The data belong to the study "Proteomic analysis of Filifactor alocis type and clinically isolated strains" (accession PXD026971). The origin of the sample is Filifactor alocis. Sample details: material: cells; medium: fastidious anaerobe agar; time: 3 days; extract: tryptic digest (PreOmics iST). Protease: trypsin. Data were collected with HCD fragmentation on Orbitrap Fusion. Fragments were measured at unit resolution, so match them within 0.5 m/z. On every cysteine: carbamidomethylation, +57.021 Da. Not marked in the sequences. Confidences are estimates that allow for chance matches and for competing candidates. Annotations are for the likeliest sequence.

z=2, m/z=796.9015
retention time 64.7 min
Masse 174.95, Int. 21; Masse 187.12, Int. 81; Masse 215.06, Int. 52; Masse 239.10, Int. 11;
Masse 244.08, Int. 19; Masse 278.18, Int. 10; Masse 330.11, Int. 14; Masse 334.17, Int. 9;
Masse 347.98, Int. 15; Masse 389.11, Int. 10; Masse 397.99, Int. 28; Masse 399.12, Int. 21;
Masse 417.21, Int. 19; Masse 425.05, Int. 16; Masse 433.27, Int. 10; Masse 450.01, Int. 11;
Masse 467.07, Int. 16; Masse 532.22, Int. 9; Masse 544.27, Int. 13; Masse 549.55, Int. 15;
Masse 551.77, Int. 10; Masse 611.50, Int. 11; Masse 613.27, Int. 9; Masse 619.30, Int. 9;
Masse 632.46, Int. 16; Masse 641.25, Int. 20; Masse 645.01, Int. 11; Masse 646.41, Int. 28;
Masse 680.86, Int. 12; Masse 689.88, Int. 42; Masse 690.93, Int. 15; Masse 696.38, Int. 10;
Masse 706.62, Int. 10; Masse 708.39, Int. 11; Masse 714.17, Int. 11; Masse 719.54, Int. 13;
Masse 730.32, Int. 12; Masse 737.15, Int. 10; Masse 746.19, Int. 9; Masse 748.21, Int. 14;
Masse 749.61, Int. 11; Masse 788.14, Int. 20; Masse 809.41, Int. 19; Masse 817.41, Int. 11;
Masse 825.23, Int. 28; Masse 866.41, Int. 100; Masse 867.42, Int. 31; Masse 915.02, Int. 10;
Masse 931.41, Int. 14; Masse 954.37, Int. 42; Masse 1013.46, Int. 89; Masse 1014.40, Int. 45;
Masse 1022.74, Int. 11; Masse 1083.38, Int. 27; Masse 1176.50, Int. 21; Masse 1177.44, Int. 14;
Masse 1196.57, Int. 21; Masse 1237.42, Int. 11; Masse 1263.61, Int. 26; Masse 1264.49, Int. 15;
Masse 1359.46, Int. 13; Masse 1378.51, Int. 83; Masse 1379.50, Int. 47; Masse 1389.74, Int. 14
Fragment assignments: 174.95 is y1, 646.41 is y5, 809.41 is y6, 866.41 is y7, 1013.46 is y8, 1176.50 is y9, 1263.61 is y10, 632.46 is y10 2+, 1378.51 is y11, 689.88 is y11 2+, 215.06 is b2, 330.11 is b3, 417.21 is b4, 187.12 is a2, 389.11 is a4, 867.42 is y7 isotope, 1014.40 is y8 isotope, 1264.49 is y10 isotope, 1379.50 is y11 isotope
Peptide matches:
1. TLDSYFGYETLKR (confident)
Molecular formula: C73H109N17O23
Cleavages seen: 8 of 12
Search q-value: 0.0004
Protein: Small ribosomal subunit protein uS9 (rpsI, D6GR80)
Residues: 34-46
Protein's organism: Filifactor alocis
Observed mass: 1591.788 Da
Residues whose order the peaks leave open: T1-L2, E9-K12